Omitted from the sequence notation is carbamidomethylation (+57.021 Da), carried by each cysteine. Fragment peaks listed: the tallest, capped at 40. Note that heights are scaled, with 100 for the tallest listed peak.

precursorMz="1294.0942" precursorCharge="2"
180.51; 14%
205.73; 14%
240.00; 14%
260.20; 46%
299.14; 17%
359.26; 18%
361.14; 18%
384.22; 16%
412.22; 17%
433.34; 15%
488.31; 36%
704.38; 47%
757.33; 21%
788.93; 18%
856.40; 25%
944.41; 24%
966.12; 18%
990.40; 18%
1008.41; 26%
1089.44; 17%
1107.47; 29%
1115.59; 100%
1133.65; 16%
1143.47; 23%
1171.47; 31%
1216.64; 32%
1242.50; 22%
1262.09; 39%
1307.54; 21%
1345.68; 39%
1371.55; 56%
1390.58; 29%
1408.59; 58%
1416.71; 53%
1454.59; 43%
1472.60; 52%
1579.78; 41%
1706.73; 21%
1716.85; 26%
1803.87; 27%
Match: ATSTM(+15.99)EFSHYAETPSNISEEVIK, 99%
PTMs: oxidation on M5; Elemental formula: C111H171N27O42S; Error: -2.2 ppm; Explained intensity: 80%; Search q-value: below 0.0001
Peak assignments:
- y2, 260.20
- y3, 359.26
- y4, 488.31
- y6, 704.38
- y10, 1115.59
- y11, 1216.64
- y12, 1345.68
- y13, 1416.71
- y14, 1579.78
- y15, 1716.85
- y16, 1803.87
- b9, 1008.41
- b10, 1171.47
- b11, 1242.50
- b12, 1371.55
- b13, 1472.60
- b9-CH4SO, 944.41
- b9-H2O, 990.40
- b10-CH4SO, 1107.47
- b12-CH4SO, 1307.54
- b13-CH4SO, 1408.59
- b13-H2O, 1454.59
- b16-CH4SO, 1706.73
- a10, 1143.47
- prec-CH4SO++, 1262.09
- int(PSN), 299.14
- int(PSNI), 412.22

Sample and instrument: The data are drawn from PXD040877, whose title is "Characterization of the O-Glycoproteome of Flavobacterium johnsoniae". Biological source: Flavobacterium johnsoniae UW101. Conditions of this sample: strain: UW101; extract: SDS-PAGE gel bands, trypsin digest. Digestion: trypsin. The measurements were made on Orbitrap Fusion Lumos.